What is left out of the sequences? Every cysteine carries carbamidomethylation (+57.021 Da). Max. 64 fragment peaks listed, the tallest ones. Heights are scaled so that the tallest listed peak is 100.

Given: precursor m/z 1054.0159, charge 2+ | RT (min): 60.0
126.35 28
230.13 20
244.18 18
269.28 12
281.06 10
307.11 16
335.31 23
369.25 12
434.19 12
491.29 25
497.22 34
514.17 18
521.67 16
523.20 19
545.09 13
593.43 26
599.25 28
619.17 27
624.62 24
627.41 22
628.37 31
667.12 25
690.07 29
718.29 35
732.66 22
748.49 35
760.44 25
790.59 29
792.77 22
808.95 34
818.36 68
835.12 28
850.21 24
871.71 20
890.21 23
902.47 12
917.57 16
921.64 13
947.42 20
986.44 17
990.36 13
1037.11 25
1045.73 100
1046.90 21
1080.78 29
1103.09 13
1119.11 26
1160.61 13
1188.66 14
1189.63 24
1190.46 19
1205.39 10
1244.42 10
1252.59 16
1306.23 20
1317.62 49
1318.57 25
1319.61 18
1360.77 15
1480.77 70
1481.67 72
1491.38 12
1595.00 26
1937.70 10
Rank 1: unidentified
Precursor neutral mass: 2106.017 Da

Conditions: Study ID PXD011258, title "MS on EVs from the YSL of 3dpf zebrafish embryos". The specimen is from Danio rerio. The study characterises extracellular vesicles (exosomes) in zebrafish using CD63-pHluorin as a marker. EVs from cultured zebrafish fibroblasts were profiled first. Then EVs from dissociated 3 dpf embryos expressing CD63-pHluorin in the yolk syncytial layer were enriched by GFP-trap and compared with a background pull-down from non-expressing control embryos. Recorded for this sample: material: extracellular vesicles. Cleaved with trypsin. Fragmentation was carried out by HCD, with LTQ Orbitrap as the instrument. Expect fragment mass errors of up to 0.5 m/z.